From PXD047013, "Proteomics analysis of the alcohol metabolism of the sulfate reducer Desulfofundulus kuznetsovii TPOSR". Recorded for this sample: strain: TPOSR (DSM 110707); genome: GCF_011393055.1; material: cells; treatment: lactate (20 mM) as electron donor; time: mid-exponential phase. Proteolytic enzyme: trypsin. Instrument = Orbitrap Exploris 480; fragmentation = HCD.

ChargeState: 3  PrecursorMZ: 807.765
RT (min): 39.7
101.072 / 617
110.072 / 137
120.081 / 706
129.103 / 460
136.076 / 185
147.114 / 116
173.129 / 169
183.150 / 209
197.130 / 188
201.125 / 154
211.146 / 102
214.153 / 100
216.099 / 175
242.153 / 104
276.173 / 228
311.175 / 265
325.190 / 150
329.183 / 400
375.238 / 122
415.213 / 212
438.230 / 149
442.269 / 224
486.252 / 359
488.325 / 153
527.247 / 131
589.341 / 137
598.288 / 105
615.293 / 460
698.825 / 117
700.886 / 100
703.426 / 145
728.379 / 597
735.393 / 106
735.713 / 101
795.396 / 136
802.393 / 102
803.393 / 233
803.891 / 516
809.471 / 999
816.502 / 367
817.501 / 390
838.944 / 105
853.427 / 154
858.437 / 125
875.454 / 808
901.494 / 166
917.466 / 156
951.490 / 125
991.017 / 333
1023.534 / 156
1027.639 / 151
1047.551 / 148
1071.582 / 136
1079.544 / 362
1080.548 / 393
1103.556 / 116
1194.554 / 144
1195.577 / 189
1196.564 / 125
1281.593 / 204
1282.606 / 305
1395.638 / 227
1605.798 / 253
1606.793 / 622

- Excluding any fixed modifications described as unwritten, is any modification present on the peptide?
  No modifications to list.

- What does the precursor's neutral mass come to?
  2420.273 Da. Working: subtract the proton mass 1.00728 from the m/z, then multiply by 3.

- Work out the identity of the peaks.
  {"y(1)+ +K": 147.114, "y(3)+ +HM": 415.213, "y(4)+ +A": 486.252, "y(5)+ +E": 615.293, "y(6)+ +L": 728.379, "y(7)+ +F": 875.454, "y(7)++": 438.230, "y(9)+ +GF": 1079.544, "y(10)+ +D": 1194.554, "y(11)+ +S": 1281.593, "y(12)+ +N": 1395.638, "y(14)+ +PL": 1605.798, "y(14)++": 803.393, "b(2)+ +LS": 201.125, "b(3)+ +Q": 329.183, "b(4)+ +L": 442.269, "b(5)+ +F": 589.341, "b(7)+ +KV": 816.502, "y(1)-H2O+": 129.103, "y(7)-NH3+": 858.437, "b(3)-H2O+": 311.175, "b(15)-NH3++": 838.944, "a(2)+": 173.129, "internal-PL-CO": 183.150, "internal-VP": 197.130, "internal-PL": 211.146, "internal-SQ": 216.099, "internal-QL": 242.153, "internal-FK": 276.173, "internal-PLN": 325.190, "internal-LFKV": 488.325, "internal-PLNSD": 527.247, "imm Q": 101.072, "imm H": 110.072, "imm F": 120.081, "y(9)+ M+1": 1080.548, "y(11)+ M+1": 1282.606}

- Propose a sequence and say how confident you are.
  * LSQLFKVPLNSDGFFLEAHMK	0.99

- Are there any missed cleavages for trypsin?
  Yes, 1; the enzyme did not cut after K6.

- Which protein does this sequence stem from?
  4Fe-4S dicluster domain-containing protein (SAMN02745219_00994, A0A1M6DTC6, Desulfofundulus thermosubterraneus), residues 31 to 51.

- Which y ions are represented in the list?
  y1, y3, y4, y5, y6, y7, y9, y10, y11, y12 and y14.